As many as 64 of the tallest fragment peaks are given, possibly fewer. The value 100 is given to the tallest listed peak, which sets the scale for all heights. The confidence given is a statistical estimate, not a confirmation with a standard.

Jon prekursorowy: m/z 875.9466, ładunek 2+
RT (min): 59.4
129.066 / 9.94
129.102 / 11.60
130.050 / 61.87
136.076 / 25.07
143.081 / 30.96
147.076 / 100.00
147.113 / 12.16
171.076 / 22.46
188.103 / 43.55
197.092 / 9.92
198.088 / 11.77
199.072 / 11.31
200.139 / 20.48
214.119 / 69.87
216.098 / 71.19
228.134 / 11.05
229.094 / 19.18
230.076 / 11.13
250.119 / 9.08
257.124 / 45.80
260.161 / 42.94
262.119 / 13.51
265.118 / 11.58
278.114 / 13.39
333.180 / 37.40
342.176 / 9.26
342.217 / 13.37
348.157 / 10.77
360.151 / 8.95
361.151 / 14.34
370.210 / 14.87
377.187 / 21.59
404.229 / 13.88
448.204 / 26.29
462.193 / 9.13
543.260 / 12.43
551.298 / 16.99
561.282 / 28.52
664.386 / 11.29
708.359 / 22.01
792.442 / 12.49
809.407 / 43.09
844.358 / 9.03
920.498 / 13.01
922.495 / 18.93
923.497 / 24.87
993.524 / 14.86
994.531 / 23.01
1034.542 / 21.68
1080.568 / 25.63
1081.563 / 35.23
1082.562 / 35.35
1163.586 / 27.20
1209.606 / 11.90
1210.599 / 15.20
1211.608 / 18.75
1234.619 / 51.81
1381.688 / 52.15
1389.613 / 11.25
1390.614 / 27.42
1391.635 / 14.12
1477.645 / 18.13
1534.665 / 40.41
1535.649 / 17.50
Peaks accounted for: 404.23 -> y4; 551.30 -> y5; 664.39 -> y6; 792.44 -> y7; 920.50 -> y8; 1034.54 -> y9; 1163.59 -> y10; 1234.62 -> y11; 1381.69 -> y12; 143.08 -> b2; 257.12 -> b3; 370.21 -> b4; 342.22 -> a4; 348.16 -> FAE internal; 377.19 -> FASA internal
Call: AANIFAENQQLFASAR 0.99
Chemical formula: C77H119N23O24
Intensity explained: 23%
Cleavages seen: 11 of 15
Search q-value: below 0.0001
Observed mass: 1749.879 Da

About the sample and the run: Organism(s): Maribacter sp. MAR_2009_72. Experimental condition: strain: MAR_2009_72 (DSM 29384); material: cells; medium: HaHa_100V with 0.3 g/L casamino acids; treatment: galactose; dose: 2 g/L; time: harvest at OD600 0.25. Peptides were produced with trypsin as the protease. Fragmentation by HCD; spectra measured on Q Exactive HF.